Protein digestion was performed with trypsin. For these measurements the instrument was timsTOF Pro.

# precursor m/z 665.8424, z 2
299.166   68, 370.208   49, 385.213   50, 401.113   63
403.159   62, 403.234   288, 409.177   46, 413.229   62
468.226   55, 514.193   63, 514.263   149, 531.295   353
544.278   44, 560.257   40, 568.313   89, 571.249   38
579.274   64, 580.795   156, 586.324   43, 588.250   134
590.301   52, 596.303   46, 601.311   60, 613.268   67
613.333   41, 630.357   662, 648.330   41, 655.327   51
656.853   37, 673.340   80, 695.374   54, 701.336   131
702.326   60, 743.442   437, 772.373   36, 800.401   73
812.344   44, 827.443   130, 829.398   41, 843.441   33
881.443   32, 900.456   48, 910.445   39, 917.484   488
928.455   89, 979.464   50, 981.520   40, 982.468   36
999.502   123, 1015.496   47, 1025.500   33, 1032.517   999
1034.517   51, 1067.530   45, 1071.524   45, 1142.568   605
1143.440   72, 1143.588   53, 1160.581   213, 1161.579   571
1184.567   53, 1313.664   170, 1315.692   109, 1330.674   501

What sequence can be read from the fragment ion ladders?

For precursor m/z 665.8424 and charge 2+: neutral mass 1329.670 Da.

From a start of water plus a proton (19.018), the y ions read from the C-terminal end:
y(n) 403.234: +384.216 = an open gap
y(n) 531.295: +128.061 = Q
y(n) 630.357: +99.062 = V
y(n) 743.442: +113.085 = L/I
y(n) 917.484: +174.042 = an open gap
y(n) 1032.517: +115.033 = D
y(n) 1160.581: +128.064 = Q
Intact peptide (MH+) less the final y ion: 170.10 = perhaps A + V, or G + L/I (order unknown)

The b series is read from the N-terminus and starts from a proton (1.007):
b(n) 299.166: +298.159 = an open gap
b(n) 588.250: +289.084 = perhaps C(+57.02) + E (order unknown)
b(n) 701.336: +113.086 = L/I
b(n) 800.401: +99.065 = V
b(n) 928.455: +128.054 = Q
b(n) 999.502: +71.047 = A
b(n) 1184.567: +185.065 = perhaps A + N, or G + Q (order unknown)
Gap between the last b ion and the whole peptide (MH+, less water): 128.10 = K

Together the steps give {170.10}QD{174.042}LVQA{185.065}K, with each open stretch written as its mass. Read L as L or I.

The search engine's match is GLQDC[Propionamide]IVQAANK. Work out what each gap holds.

Gap 170.10 -> GL (170.106)
Gap 174.042 -> C[Propionamide] (174.046)
Gap 185.065 -> AN (185.080)
Its calculated mass is 1329.671 Da, and the precursor gives 1329.670.

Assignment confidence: 90%
Assigned peaks:
1032.517	y9
630.357	y6
1142.568	y10-H2O
917.484	y8
743.442	y7
531.295	y5
403.234	y4
1160.581	y10
580.795	y10²⁺
514.263	y5-NH3
588.250	b5
701.336	b6
999.502	b9
928.455	b8
673.340	a6
800.401	b7
299.166	b3
1184.567	b11
370.208	internal-VQAA
900.456	y8-NH3
1015.496	y9-NH3
613.333	y6-NH3
910.445	b8-H2O
982.468	b9-NH3